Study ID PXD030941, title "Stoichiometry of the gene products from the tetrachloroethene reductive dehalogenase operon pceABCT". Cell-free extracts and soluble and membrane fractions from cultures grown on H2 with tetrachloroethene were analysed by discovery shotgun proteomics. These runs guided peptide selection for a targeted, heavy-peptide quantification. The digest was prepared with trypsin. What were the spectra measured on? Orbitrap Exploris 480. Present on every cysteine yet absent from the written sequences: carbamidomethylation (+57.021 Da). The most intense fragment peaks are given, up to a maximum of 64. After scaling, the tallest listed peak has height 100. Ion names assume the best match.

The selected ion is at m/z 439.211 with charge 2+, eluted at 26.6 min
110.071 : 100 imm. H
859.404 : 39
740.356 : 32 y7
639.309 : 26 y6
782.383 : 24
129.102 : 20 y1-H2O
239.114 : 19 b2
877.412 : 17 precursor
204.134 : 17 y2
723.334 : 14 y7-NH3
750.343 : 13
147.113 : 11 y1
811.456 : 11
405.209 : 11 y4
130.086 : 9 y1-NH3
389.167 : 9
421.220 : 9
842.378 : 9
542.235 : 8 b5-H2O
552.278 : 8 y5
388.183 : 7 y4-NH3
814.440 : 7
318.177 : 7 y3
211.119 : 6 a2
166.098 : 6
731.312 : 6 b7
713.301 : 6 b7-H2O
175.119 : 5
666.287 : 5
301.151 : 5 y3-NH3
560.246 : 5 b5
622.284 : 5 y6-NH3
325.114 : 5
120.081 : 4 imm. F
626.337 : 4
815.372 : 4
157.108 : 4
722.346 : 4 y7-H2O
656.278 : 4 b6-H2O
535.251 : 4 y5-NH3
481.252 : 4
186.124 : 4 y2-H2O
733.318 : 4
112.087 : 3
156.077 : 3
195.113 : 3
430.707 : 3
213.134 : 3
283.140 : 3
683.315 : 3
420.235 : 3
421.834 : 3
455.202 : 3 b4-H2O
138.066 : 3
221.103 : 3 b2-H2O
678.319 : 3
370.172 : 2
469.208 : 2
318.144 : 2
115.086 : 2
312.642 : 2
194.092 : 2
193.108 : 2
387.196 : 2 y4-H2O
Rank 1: HTSFSNGK
ID confidence: 99%
Formula: C37H56N12O13; Order taken from the database: none